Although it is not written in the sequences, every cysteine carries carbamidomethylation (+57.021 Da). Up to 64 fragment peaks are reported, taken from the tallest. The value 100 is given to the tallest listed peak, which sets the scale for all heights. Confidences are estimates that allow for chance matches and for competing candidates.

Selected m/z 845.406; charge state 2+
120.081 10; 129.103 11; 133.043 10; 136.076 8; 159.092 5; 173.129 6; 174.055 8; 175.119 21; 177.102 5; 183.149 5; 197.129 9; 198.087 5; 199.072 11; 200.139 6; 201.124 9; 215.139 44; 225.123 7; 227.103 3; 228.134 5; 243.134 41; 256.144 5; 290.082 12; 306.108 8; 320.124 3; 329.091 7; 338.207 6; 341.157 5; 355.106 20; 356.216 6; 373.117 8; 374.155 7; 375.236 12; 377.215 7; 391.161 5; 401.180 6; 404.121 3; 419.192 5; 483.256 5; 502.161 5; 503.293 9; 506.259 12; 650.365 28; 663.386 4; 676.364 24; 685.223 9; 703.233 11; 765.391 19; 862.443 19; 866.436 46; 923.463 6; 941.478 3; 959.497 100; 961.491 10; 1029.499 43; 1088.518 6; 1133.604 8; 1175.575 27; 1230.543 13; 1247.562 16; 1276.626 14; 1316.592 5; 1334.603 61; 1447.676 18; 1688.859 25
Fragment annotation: {"y1 +R": 175.119, "y3 +TV": 375.236, "y4 +Q": 503.293, "y5 +F": 650.365, "y6 +D": 765.391, "y7 +T": 866.436, "y8 +Y": 1029.499, "y9 +W[+31.9898]": 1247.562, "y10 +S": 1334.603, "y11 +L": 1447.676, "b2 +EL": 243.134, "b3 +L": 356.216, "y9-NH3": 1230.543, "y10-H2O": 1316.592, "b2-H2O": 225.123, "b3-H2O": 338.207, "a2": 215.139, "internal LS-CO": 173.129, "internal LS": 201.124, "internal SW[+31.9898]": 306.108, "internal DFQ": 391.161, "internal LSW[+31.9898]-H2O": 401.180, "internal LSW[+31.9898]": 419.192, "imm. F": 120.081, "imm. Y": 136.076, "imm. W": 159.092}
Shortlist:
* ELLSW[+31.9898]YTDFQTVR	0.90
Modified residues: dioxidation on W5; Monoisotopic mass: 1688.8046 Da; Matched intensity: 51%; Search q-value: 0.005; Source protein: Acetyl-coenzyme A synthetase (BJF96_g449, A0A444S1H1)

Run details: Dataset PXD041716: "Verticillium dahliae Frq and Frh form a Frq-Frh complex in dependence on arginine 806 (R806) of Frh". Derived from Verticillium dahliae JR2. Recorded for this sample: strain: JR2; material: mycelium; medium: simulated xylem medium; time: 2 days; extract: GFP pull-down eluate. Proteins were proteolysed with trypsin. Measured on Q Exactive HF. Peaks come from MaxQuant's processed lists, in which most multiply charged fragments are given as 1+.